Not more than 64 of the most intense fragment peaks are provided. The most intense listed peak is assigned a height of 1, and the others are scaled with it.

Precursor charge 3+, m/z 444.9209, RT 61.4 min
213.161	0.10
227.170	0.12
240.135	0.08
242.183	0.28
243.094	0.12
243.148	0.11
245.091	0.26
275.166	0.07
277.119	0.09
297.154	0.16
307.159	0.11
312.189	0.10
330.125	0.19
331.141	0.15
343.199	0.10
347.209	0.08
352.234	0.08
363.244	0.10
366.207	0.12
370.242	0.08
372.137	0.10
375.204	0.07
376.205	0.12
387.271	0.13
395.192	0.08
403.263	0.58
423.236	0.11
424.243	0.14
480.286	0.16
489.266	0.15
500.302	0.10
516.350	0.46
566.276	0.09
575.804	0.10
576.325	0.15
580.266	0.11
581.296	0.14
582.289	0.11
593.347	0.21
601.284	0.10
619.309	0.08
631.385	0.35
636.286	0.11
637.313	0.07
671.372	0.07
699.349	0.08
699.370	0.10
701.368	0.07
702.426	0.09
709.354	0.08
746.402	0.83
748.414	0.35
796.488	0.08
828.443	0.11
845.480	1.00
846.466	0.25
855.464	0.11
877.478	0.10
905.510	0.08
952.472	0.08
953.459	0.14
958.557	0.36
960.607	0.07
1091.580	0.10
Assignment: FNLLVDDLKQK
Match probability: 99%
Calculated mass: 1331.7449 Da | Error: -3.0 ppm | Intensity explained: 44% | Cleavages seen: 8 of 10 | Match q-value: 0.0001 | Source protein: Peptidoglycan hydrolase (SAMN05444388_11381, A0A1M5UBY8) | Location: 271-281 | Protein's organism: Flavobacterium johnsoniae | Measured neutral mass: 1331.741 Da
Explained peaks: y_2 at 275.166; y_3 at 403.263; y_4 at 516.350; y_5 at 631.385; y_6 at 746.402; y_7 at 845.480; y_7 2+ at 423.236; y_8 at 958.557; y_10 2+ at 593.347; b_3 at 375.204; y_7-NH3 at 828.443; b_2-NH3 at 245.091; a_3 at 347.209; LV internal at 213.161; LKQ internal at 370.242

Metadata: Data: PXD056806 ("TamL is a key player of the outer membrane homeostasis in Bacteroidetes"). The sample was taken from Flavobacterium johnsoniae. Conditions of this sample: medium: CYE medium. The proteins had been digested by trypsin. For these measurements the instrument was timsTOF Pro.